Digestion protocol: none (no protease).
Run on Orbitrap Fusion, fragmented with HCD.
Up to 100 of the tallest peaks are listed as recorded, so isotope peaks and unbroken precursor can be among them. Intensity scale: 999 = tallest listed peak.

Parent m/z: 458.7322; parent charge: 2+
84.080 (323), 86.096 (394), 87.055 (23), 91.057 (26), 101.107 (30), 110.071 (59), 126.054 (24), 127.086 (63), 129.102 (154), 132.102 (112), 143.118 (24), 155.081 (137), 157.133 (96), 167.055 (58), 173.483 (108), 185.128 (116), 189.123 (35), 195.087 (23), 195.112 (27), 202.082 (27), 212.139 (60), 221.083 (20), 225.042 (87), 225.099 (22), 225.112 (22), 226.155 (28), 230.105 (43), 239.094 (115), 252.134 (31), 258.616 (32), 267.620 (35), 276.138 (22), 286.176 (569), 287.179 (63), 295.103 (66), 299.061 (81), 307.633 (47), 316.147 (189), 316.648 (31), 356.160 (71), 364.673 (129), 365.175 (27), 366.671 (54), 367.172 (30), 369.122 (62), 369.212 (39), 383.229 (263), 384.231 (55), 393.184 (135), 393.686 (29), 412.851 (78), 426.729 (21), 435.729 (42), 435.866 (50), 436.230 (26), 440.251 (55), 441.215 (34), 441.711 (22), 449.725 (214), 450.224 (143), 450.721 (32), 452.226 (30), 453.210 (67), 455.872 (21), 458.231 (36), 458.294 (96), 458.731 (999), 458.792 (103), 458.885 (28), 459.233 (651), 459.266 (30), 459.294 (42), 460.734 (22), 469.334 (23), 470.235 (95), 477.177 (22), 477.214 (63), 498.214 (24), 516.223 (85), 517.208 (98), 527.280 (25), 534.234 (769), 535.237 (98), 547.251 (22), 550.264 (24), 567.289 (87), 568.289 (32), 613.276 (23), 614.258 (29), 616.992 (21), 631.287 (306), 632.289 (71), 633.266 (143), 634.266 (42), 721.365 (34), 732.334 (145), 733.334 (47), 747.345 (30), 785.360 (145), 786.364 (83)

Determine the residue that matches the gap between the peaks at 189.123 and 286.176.
Gap: 97.053 | Match: proline (P) | Residue mass: 97.053

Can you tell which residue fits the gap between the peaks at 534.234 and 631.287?
The gap is 97.053, which matches proline (P), residue mass 97.053.

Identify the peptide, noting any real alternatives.
KM[Oxidation]NSGPPGL
How sure: confident, 99%
Could also be: none found

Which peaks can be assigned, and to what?
458.73,prec(2+)
534.23,b5
459.23,prec(2+) isotope
286.18,y3
86.10,imm. L/I
84.08,imm. K-NH3
631.29,b6
383.23,y4
449.73,prec-H2O(2+)
316.15,b6(2+)
785.36,b8
450.22,prec-H2O(2+) isotope
155.08,int GP
393.18,b8(2+)
364.67,b7(2+)
132.10,y1
517.21,b5-NH3
535.24,b5 isotope
470.24,b5-CH4SO
567.29,b6-CH4SO
516.22,b5-H2O
786.36,b8 isotope
356.16,b7-NH3(2+)
632.29,b6 isotope
287.18,y3 isotope
477.21,b4
127.09,int GP-CO
212.14,b2-CH4SO
440.25,y5
384.23,y4 isotope
307.63,b6-NH3(2+)
230.11,b4-H2O(2+)
189.12,y2
267.62,b5(2+)
721.37,b8-CH4SO
450.72,prec-H2O(2+) 2nd isotope
258.62,b5-H2O(2+)
568.29,b6-CH4SO isotope
252.13,int GPP
316.65,b6(2+) isotope
101.11,a1
614.26,b6-NH3
393.69,b8(2+) isotope
202.08,int NS
365.18,b7(2+) isotope
195.11,int PP
527.28,y6
87.06,imm. N
613.28,b6-H2O
276.14,b2
426.73,prec-CH4SO(2+)

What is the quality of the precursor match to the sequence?
The calculated m/z equals 458.7315; accordingly, the error equals +1.6 ppm.

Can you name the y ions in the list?
y1, y2, y3, y4, y5 and y6.